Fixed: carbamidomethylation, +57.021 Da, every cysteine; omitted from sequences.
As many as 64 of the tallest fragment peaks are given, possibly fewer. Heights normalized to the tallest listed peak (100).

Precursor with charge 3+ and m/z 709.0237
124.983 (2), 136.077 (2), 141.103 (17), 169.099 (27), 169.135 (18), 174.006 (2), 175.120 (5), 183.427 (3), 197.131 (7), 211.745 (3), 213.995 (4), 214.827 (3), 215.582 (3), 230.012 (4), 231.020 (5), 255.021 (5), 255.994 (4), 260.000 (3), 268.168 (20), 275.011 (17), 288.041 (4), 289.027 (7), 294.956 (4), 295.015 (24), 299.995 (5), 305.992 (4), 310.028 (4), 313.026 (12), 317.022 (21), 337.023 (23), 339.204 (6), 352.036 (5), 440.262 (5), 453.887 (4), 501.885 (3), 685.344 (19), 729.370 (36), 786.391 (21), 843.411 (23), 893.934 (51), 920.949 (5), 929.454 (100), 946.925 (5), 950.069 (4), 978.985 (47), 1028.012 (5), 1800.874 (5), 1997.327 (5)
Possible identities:
  APVATNNPAWAVQEETRDR - high
Molecular formula: C90H141N29O31
Theoretical neutral mass: 2124.0348 Da
Bonds covered: 8 of 18
Measured neutral mass: 2124.049 Da
Fragment annotation:
124.983 2 n/a
136.077 2 n/a
141.103 17 a2+
169.099 27 b2+
169.135 18 internal PV-CO
174.006 2 n/a
175.120 5 y1+
183.427 3 n/a
197.131 7 internal PV
211.745 3 n/a
213.995 4 n/a
214.827 3 n/a
215.582 3 n/a
230.012 4 n/a
231.020 5 n/a
255.021 5 n/a
255.994 4 n/a
260.000 3 n/a
268.168 20 b3+
275.011 17 n/a
288.041 4 n/a
289.027 7 n/a
294.956 4 n/a
295.015 24 n/a
299.995 5 n/a
305.992 4 n/a
310.028 4 n/a
313.026 12 n/a
317.022 21 n/a
337.023 23 n/a
339.204 6 b4+
352.036 5 n/a
440.262 5 n/a
453.887 4 n/a
501.885 3 n/a
685.344 19 y18+++
729.370 36 y12++
786.391 21 y13++
843.411 23 y14++
893.934 51 y15++
920.949 5 y16-NH3++
929.454 100 y16++
946.925 5 n/a
950.069 4 n/a
978.985 47 y17++
1028.012 5 n/a
1800.874 5 n/a
1997.327 5 n/a

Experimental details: Biological source: Homo sapiens. The sample was digested using trypsin. Fragmentation was done with HCD.